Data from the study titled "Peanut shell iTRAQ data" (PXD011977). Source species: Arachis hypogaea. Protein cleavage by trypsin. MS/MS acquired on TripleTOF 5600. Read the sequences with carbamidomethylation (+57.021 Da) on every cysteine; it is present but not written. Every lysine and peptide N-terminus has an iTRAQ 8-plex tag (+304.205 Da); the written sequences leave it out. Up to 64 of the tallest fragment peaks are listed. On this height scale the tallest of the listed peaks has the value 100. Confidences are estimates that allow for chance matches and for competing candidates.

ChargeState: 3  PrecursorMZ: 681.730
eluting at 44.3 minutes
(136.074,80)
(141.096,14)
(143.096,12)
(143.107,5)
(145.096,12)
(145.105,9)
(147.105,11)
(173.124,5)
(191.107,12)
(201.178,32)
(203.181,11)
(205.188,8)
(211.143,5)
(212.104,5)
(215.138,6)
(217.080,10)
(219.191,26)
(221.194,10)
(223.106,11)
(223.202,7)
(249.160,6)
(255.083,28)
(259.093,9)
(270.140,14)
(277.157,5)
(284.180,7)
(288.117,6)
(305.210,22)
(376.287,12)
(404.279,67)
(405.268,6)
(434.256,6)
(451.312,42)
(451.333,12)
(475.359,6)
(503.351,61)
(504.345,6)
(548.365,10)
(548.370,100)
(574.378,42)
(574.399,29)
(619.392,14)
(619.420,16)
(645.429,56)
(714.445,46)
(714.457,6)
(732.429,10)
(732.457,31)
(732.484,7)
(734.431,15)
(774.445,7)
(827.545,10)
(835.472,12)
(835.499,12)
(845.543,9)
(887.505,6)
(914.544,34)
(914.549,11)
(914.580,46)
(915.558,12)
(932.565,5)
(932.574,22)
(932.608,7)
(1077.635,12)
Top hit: VVAASLSYLTDAPK (0.99)
Modified residues: only the fixed ones
Chemical formula: C79[13C]14H155N21[15N]2O27
Calculated monoisotopic mass: 2042.1873 Da
Matched intensity: 60%
Bonds covered: 12 of 13
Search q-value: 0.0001
Stretches of unproven order: Y8-L9
Fragment annotation:
136.074 Imm-Y
215.138 int LT
217.080 int TD
249.160 int YL-CO
277.157 int YL
288.117 int TDA
305.210 whole tag
376.287 a1+
404.279 b1+
451.312 y1+
475.359 a2+
503.351 b2+
548.370 y2+
574.378 b3+
619.420 y3+
645.429 b4+
714.445 b5-H2O+
732.457 b5+
734.431 y4+
827.545 b6-H2O+
835.472 y5+
845.543 b6+
914.549 b7-H2O+
915.558 b7-H2O+ isotope
932.574 b7+
1077.635 b8-H2O+